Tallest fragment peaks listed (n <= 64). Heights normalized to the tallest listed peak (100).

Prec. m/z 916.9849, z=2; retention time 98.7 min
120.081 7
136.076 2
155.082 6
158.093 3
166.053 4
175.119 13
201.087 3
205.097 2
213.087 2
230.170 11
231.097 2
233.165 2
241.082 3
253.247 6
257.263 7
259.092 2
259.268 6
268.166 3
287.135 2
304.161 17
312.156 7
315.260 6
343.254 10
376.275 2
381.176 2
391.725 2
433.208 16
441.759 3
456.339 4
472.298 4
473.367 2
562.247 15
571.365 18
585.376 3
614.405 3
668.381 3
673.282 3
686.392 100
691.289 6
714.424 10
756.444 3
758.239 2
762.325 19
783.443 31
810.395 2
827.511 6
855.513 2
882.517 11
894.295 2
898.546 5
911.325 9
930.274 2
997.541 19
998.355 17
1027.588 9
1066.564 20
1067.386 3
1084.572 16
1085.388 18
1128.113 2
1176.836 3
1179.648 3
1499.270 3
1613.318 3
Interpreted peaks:
433.208	y4
343.254	b1 +(+229.16)-L
472.298	b2 +E
585.376	b3 +I
714.424	b4 +E
827.511	b5 +L
898.546	b6 +A
1027.588	b7 +E
315.260	a1
230.170	tag ion
Proposed sequence: (+229.16)-LEIELAEIEMP(+15.99)GLM
Match confidence: tentative
Other candidates: (+229.16)-LEIELAEIEMPGLM(+15.99) (doubtful)
Protein: Adenosylhomocysteinase (KIW84_071912, A0A9D4VK01) | Position in protein: 27-40

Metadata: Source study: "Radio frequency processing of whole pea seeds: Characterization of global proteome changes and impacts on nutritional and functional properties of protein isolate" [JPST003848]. Taxonomy: Lathyrus oleraceus subsp. oleraceus. Sample details: material: seed protein isolate. Digest: trypsin. These spectra were measured on Q Exactive.